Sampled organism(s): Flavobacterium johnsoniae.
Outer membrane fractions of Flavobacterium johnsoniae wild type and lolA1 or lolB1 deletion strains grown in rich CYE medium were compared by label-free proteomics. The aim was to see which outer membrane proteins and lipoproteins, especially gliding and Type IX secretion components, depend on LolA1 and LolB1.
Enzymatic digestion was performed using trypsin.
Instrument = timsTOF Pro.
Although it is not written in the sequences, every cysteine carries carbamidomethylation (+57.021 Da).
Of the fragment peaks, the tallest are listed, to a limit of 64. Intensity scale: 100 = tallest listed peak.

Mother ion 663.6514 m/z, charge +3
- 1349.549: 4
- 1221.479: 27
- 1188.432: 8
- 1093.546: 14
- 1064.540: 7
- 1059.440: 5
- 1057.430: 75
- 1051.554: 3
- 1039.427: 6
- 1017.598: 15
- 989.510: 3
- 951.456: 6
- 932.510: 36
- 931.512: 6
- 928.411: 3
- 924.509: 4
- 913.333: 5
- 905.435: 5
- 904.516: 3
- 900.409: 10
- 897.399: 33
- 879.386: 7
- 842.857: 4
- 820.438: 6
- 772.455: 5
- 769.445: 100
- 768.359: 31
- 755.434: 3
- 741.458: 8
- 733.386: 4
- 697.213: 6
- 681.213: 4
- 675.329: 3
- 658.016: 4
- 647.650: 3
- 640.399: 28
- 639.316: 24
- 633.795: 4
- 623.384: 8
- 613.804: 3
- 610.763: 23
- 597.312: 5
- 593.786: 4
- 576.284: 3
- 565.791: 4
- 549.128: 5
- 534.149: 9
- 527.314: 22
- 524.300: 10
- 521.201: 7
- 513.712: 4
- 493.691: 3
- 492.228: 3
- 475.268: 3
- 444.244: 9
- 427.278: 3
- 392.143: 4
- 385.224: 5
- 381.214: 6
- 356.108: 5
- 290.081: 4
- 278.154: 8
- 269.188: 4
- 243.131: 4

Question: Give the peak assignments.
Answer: 278.154 (y2), 290.081 (internal CE), 385.224 (b7^2+), 392.143 (internal EDF), 524.300 (y4), 527.314 (b5), 534.149 (internal CEED), 610.763 (y9^2+), 623.384 (b6-NH3), 639.316 (y5), 640.399 (b6), 768.359 (y6), 769.445 (b7), 879.386 (y7-H2O), 897.399 (y7), 904.516 (a8), 932.510 (b8), 1039.427 (y8-H2O), 1057.430 (y8), 1349.549 (y10)

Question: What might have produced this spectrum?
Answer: KPTVTIEYCEEDFVMK [99%]